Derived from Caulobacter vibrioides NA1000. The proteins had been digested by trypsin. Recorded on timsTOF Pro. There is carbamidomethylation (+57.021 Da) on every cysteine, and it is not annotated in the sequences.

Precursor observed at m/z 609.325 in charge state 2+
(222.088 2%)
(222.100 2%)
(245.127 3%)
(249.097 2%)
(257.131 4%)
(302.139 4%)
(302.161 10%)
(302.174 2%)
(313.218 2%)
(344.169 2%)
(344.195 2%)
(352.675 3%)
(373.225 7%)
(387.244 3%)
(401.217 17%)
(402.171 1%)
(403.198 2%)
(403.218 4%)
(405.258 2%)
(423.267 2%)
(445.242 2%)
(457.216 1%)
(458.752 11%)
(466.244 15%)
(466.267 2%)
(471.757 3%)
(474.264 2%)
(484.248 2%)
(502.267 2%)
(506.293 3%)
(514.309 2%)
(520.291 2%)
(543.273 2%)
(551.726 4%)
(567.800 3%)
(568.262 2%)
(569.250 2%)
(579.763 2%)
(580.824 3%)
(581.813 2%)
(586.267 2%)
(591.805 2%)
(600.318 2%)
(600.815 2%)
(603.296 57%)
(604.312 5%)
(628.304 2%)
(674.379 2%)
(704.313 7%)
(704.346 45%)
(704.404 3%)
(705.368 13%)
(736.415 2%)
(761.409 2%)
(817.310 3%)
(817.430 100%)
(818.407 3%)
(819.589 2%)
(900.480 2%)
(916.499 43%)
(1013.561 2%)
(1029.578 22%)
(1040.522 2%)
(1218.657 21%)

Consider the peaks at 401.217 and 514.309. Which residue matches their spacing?
Here the gap is 113.092, a match for leucine or isoleucine (L/I) with its residue mass of 113.084.

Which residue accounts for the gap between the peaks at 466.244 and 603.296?
Measured gap 137.052 versus residue mass 137.059: a match to histidine (H).

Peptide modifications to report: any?
No, none to report.

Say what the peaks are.
y(3) +YQR at 466.244 | y(4) +H at 603.296 | y(5) +T at 704.346 | y(5)²⁺ at 352.675 | y(6) +I at 817.430 | y(7) +V at 916.499 | y(7)²⁺ at 458.752 | y(8) +L at 1029.578 | y(9)²⁺ +M at 580.824 | b(4) at 401.217 | b(5) +I at 514.309 | y(4)-NH3 at 586.267 | y(5)-NH3²⁺ at 344.169 | y(8)-H2O²⁺ at 506.293 | a(4) at 373.225 | prec-H2O²⁺ at 600.318 | prec-NH3²⁺ at 600.815

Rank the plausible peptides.
GMLVITHYQR - 0.99

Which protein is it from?
ATP-dependent transporter SufC (sufC, A0A0H3C8K7), residues 197 to 206.

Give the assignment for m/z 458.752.
m/z 458.752 corresponds to y(7)²⁺, i.e. the last 7 residues (VITHYQR), charge 2+.